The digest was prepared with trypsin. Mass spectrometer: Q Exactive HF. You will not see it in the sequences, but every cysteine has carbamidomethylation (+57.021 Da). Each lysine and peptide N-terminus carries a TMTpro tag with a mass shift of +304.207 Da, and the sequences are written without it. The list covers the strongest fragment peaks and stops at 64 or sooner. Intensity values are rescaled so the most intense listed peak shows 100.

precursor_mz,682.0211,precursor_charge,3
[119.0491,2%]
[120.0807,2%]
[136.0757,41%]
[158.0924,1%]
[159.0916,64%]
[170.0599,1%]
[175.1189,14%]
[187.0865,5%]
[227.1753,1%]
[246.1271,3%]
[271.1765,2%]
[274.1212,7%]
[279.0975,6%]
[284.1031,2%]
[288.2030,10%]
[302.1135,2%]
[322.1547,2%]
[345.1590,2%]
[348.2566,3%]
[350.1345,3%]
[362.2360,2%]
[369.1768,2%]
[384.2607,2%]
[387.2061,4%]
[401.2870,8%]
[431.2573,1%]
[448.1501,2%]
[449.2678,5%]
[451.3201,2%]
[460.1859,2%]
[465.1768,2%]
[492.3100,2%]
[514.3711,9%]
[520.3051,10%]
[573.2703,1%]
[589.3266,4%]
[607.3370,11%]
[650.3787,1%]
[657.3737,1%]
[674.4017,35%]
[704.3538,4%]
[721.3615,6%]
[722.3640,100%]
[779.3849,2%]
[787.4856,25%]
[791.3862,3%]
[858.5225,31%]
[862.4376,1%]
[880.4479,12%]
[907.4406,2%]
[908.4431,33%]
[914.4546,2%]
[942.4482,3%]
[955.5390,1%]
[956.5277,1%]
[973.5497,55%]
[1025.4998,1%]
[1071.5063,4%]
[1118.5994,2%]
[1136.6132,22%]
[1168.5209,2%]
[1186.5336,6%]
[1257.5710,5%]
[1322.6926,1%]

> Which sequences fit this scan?
GSASDWYDALCILLR [confident, 99%]

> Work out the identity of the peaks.
136.08 immonium Y
158.09 y1-NH3
159.09 immonium W
175.12 y1
227.18 int. IL
246.13 int. LC-CO
271.18 y2-NH3
274.12 int. LC
279.10 int. YD
288.20 y2
302.11 int. DW
345.16 int. ALC
350.13 int. YDA
362.24 b1
384.26 y3-NH3
387.21 int. LCI
401.29 y3
431.26 b2-H2O
449.27 b2
460.19 int. ASDW
465.18 int. DWY
492.31 a3
514.37 y4
520.31 b3
589.33 b4-H2O
607.34 b4
657.37 y5-NH3
674.40 y5
704.35 b5-H2O
722.36 b5
787.49 y6
858.52 y7
880.45 a6
908.44 b6
955.54 y8-H2O
956.53 y8-NH3
973.55 y8
1071.51 b7
1118.60 y9-H2O
1136.61 y9
1168.52 b8-H2O
1186.53 b8
1257.57 b9
1322.69 y10

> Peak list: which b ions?
b1, b2, b3, b4, b5, b6, b7, b8 and b9.

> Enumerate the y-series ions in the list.
y1, y2, y3, y4, y5, y6, y7, y8, y9 and y10.

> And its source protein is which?
ubiquitinyl hydrolase 1 (Usp9x, A0A0G2K2C7), residues 2070 to 2084.

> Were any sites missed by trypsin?
Zero missed sites.